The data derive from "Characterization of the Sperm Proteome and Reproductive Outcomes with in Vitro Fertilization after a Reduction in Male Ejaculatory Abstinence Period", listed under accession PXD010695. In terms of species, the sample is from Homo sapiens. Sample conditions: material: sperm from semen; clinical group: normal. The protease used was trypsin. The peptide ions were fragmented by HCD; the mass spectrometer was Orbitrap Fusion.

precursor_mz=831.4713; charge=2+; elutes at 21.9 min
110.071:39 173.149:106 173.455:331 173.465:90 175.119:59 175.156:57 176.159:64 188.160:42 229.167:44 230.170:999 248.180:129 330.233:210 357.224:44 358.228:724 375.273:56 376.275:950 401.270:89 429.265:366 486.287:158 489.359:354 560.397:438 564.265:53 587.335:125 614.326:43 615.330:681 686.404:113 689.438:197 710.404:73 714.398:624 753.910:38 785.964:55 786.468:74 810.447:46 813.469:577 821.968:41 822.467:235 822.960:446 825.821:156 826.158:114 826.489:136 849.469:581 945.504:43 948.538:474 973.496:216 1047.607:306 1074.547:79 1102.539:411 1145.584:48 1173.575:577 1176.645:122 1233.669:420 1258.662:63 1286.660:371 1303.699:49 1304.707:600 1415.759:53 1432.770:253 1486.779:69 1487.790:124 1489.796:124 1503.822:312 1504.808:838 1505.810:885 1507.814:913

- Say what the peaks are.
  y1 376.275, y2 489.359, y3 560.397, y4 689.438, y5 849.469, y6 948.538, y7 1047.607, y8 1176.645, y9 1233.669, y10 1304.707, b1 358.228, b2 429.265, b3 486.287, b4 615.330, b5 714.398, b6 813.469, b7 973.496, b8 1102.539, b9 1173.575, b10 1286.660, a1 330.233, a2 401.270, a4 587.335, a5 686.404, a7 945.504, a8 1074.547, a9 1145.584, a10 1258.662, precursor-H2O 2+ 822.467, precursor-NH3 2+ 822.960, intact tag 230.170

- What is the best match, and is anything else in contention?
  [TMT6plex]-QAGEVVC[Carbamidomethyl]EAIK[TMT6plex] - confident